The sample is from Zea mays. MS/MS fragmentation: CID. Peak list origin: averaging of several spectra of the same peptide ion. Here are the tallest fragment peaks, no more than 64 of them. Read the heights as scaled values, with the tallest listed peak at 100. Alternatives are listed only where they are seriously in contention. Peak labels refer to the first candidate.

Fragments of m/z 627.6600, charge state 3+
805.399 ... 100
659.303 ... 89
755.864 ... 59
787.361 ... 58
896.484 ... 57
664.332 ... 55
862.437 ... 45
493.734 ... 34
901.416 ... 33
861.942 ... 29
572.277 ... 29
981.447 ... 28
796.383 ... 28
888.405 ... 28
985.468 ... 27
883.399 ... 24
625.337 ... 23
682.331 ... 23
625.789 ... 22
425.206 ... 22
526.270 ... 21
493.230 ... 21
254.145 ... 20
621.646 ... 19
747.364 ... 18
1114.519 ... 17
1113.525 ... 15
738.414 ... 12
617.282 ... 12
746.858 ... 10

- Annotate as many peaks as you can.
  y3 425.206, y4 572.277, y5 659.303, y6 787.361, y7 888.405, y8 985.468, y8^2 493.230, y10 1113.525, y11^2 625.789, y12^2 682.331, y13^2 755.864, y14^2 805.399, y15^2 861.942, b9 896.484, y11-NH3^2 617.282, y13-H2O^2 746.858, y14-H2O^2 796.383, b3-H2O 254.145, precursor-H2O^3 621.646, y13-H2O^2 13C 747.364, y15^2 13C 862.437, y10 13C 1114.519

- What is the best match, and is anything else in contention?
  GTIVFLHGAPTQSFSYR
Conf.: 99%
Other contenders: none close

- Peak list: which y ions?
  y3, y4, y5, y6, y7, y8, y10, y11, y12, y13, y14 and y15.

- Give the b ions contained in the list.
  b9.

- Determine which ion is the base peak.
  m/z 805.399 = y14^2; the last 14 residues (VFLHGAPTQSFSYR), charge 2+.